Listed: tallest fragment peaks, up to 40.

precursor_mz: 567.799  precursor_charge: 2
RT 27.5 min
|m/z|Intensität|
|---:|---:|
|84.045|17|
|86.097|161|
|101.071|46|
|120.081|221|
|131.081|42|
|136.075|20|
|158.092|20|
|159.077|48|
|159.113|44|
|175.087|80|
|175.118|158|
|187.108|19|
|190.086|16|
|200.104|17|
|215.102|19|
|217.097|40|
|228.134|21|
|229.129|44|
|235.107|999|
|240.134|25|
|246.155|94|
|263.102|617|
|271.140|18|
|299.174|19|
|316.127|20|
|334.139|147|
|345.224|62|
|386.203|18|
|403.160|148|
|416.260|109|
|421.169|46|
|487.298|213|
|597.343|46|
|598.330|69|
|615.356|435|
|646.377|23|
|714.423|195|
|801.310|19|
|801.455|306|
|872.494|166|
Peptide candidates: {"DFASVQAAVAR": "99%"}
Bonds covered: 9 of 10; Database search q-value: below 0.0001; Precursor neutral mass: 1133.583 Da
Annotation:
m/z 235.107: a2
m/z 263.102: b2
m/z 615.356: y6
m/z 801.455: y8
m/z 120.081: F immonium
m/z 487.298: y5
m/z 714.423: y7
m/z 872.494: y9
m/z 175.118: y1
m/z 403.160: b4-18
m/z 334.139: b3
m/z 416.260: y4
m/z 246.155: y2
m/z 598.330: y6-17
m/z 345.224: y3
m/z 159.077: int. AS
m/z 421.169: b4
m/z 101.071: Q immonium
m/z 159.113: int. SV-28
m/z 229.129: y2-17
m/z 131.081: int. AS-28
m/z 228.134: int. VQ
m/z 316.127: b3-18
m/z 158.092: y1-17
m/z 187.108: int. SV
m/z 386.203: int. ASVQ
m/z 271.140: int. QAA
m/z 84.045: Q-17 immonium
m/z 200.104: int. QA

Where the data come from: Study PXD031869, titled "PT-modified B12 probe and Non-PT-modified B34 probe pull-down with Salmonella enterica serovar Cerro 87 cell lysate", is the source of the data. Species: Salmonella enterica subsp. enterica serovar Cerro. Recorded for this sample: strain: Cerro 87; material: cell lysate pull-down; medium: LB; treatment: PT-modified DNA probe B12 pull-down. Proteolytic enzyme: trypsin. For these measurements the instrument was Q Exactive.